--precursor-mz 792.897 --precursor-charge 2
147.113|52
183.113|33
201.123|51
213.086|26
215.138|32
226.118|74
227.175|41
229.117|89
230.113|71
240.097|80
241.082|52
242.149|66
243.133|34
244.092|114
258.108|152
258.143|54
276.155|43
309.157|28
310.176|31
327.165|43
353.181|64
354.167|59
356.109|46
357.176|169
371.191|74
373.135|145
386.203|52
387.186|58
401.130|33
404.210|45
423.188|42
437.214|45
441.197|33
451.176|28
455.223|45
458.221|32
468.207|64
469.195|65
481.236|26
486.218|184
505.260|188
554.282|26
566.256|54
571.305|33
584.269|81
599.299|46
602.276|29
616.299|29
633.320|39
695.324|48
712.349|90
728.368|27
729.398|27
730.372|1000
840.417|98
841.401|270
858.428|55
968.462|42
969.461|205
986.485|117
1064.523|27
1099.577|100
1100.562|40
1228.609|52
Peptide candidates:
  LDQELQQPQTQEK, probability 0.99
Elemental formula: C66H109N19O26 | Calculated monoisotopic mass: 1583.7791 Da | Bond coverage: 11 of 12 | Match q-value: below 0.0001 | Protein: TP53-binding protein 1 (TP53BP1, Q12888) | Residues: 846-858 | Protein's organism: Homo sapiens
Interpreted peaks: y1 at 147.113, a2 at 201.123, int(EL-CO) at 215.138, int(QP) at 226.118, b2 at 229.117, int(QT) at 230.113, int(QE-H2O) at 240.097, int(LQ) at 242.149, int(EL) at 243.133, int(DQ) at 244.092, int(QE) at 258.108, y2-H2O at 258.143, y2 at 276.155, int(PQT-H2O) at 309.157, int(PQT) at 327.165, int(QEL-H2O) at 353.181, b3 at 357.176, int(QEL) at 371.191, int(DQE) at 373.135, y3-H2O at 386.203, y3-NH3 at 387.186, y3 at 404.210, int(QPQT) at 455.223, a4 at 458.221, b4-H2O at 468.207, b4-NH3 at 469.195, b4 at 486.218, y4 at 505.260, a5 at 571.305, int(PQTQE) at 584.269, b5 at 599.299, y5-NH3 at 616.299, y5 at 633.320, y6 at 730.372, y7-H2O at 840.417, y7-NH3 at 841.401, y7 at 858.428, y8-NH3 at 969.461, y8 at 986.485, y9 at 1099.577, y10 at 1228.609

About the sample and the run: Biological source: Homo sapiens. Peptides were generated by digestion with trypsin. The experiment used Q Exactive HF as its mass spectrometer. These are deconvoluted peaks, so an ion of higher charge, the precursor included, can appear at its 1+ m/z.